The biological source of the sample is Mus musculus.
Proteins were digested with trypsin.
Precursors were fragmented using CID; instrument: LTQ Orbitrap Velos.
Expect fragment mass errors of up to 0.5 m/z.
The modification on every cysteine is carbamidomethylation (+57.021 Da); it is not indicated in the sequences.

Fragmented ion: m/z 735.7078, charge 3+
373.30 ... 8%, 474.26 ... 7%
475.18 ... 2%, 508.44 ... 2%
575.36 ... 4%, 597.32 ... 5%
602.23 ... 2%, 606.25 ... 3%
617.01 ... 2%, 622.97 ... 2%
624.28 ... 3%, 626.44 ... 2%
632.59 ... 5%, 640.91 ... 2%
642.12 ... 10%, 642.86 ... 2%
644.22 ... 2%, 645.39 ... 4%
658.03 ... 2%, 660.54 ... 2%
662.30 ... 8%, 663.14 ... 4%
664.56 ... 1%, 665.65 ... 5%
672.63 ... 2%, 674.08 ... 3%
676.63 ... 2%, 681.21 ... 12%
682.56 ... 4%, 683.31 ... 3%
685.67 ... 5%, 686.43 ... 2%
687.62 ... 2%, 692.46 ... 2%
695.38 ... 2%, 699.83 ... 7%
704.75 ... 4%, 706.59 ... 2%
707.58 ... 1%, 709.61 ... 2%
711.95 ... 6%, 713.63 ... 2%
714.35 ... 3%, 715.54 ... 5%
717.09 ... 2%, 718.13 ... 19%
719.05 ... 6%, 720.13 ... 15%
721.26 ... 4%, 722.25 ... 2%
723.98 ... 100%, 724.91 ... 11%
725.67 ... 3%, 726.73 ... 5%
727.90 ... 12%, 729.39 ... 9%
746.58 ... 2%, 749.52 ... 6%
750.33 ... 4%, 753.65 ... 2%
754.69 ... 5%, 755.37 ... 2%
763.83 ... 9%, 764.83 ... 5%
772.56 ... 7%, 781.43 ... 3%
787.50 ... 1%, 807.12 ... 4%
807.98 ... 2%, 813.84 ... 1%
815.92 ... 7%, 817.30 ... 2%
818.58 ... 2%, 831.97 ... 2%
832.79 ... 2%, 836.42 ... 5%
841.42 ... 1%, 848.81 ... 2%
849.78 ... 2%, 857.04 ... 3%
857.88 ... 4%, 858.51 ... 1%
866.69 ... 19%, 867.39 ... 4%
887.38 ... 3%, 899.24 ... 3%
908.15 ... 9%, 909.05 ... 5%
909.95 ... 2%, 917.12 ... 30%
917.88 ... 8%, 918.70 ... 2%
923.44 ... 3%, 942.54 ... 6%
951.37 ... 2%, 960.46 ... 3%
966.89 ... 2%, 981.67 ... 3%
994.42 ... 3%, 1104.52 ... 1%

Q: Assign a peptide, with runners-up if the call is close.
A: RSNISSPVTPTAASSSSTTPTR
Est. probability: 99%

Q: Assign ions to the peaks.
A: [(373.30, "y3"), (474.26, "y4"), (575.36, "y5"), (662.30, "y6"), (749.52, "y7"), (836.42, "y8"), (923.44, "y9"), (994.42, "y10"), (942.54, "b9"), (642.12, "b13++"), (866.69, "b18++"), (917.12, "b19++"), (720.13, "b15-H2O++"), (908.15, "b19-H2O++"), (763.83, "b16-H2O++ or b16-NH3++"), (475.18, "y4 M+1"), (663.14, "y6 M+1")]

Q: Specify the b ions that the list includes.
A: b9, b13, b18 and b19.